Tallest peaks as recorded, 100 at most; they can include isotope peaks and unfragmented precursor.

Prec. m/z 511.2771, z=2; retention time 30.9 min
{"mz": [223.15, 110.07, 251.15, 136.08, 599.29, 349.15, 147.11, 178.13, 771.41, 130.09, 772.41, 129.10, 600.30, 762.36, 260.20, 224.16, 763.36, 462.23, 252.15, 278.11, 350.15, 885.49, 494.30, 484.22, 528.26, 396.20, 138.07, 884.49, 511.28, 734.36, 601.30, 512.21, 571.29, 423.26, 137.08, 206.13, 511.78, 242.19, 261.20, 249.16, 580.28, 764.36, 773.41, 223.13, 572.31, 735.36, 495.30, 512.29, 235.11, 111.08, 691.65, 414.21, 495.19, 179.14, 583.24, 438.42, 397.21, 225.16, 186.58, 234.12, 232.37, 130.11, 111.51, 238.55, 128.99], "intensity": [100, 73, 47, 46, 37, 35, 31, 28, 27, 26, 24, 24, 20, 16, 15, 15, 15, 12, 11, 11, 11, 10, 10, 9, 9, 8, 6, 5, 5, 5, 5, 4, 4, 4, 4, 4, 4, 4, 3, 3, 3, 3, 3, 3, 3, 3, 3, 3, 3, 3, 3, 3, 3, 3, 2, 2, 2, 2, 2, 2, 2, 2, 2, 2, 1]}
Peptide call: HIYNAYLK
Reliability: very strong, 99%
Modifications: none; Molecular formula: C49H72N12O12; Calculated mass: 1020.5393 Da; From protein: Peroxisome proliferator-activated receptor delta (PPARD, Q03181); Location: 181-188; Measured neutral mass: 1020.540 Da
Assignments:
| m/z | ion |
|---|---|
| 223.15 | a(2) |
| 110.07 | imm(H) |
| 251.15 | b(2) |
| 136.08 | imm(Y) |
| 599.29 | b(5) |
| 349.15 | int(YNA) |
| 147.11 | y(1) |
| 771.41 | y(6) |
| 130.09 | y(1)-NH3 |
| 772.41 | y(6) isotope |
| 129.10 | y(1)-H2O |
| 600.30 | b(5) isotope |
| 762.36 | b(6) |
| 260.20 | y(2) |
| 224.16 | a(2) isotope |
| 763.36 | b(6) isotope |
| 462.23 | int(IYNA) |
| 252.15 | b(2) isotope |
| 278.11 | int(YN) |
| 350.15 | int(YNA) isotope |
| 494.30 | y(4) |
| 528.26 | b(4) |
| 396.20 | b(3)-H2O |
| 884.49 | y(7) |
| 511.28 | precursor 2+ |
| 734.36 | a(6) |
| 601.30 | b(5) 2nd isotope |
| 512.21 | int(YNAY) |
| 571.29 | a(5) |
| 423.26 | y(3) |
| 137.08 | imm(Y) isotope |
| 511.78 | precursor 2+ isotope |
| 242.19 | y(2)-H2O |
| 261.20 | y(2) isotope |
| 764.36 | b(6) 2nd isotope |
| 773.41 | y(6) 2nd isotope |
| 735.36 | a(6) isotope |
| 495.30 | y(4) isotope |
| 235.11 | int(AY) |
| 111.08 | imm(H) isotope |
| 414.21 | b(3) |
| 397.21 | b(3)-H2O isotope |
| 225.16 | a(2) 2nd isotope |
| 130.11 | y(1)-H2O isotope |

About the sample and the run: Sampled organism(s): Homo sapiens. Protease used: trypsin. Fragment ions were generated by HCD.